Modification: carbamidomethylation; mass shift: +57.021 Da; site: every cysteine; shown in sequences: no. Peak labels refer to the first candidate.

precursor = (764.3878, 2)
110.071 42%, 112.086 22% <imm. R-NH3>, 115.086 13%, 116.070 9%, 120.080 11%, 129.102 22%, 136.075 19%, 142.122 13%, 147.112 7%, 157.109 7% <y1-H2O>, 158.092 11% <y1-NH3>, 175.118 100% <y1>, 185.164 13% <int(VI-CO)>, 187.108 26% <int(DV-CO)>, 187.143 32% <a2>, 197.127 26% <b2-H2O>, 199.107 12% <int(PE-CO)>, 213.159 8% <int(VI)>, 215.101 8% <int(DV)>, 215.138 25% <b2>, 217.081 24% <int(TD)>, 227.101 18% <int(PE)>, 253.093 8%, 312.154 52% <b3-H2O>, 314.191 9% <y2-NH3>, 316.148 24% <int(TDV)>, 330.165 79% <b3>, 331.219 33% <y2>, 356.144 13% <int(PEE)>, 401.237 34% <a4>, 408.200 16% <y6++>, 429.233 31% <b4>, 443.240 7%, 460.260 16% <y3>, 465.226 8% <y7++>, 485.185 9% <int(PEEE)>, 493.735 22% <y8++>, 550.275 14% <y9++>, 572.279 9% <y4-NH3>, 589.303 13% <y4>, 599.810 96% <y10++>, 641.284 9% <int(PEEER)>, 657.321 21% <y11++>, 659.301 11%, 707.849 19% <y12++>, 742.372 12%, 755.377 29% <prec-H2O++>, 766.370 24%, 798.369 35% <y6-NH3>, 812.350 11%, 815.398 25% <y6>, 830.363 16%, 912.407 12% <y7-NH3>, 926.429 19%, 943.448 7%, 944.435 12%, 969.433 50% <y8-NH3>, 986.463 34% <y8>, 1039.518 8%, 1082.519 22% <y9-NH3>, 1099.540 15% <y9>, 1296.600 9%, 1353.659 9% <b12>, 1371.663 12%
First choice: ITDVIGNPEEERR
How sure: almost certain
Intensity explained: 79%; Cleavages seen: 11 of 12; Species: Homo sapiens; Cleavage: one end was not made by the enzyme; Residues the ladder does not order: P8-E9

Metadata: The sample originates from Homo sapiens. The sample: strain: Expi293F; material: purified recombinant PBAF complex bound to acetylated nucleosome; treatment: DSS cross-linking with ADP-BeF3. Protease: trypsin. MS instrument: Q Exactive | fragmentation: HCD.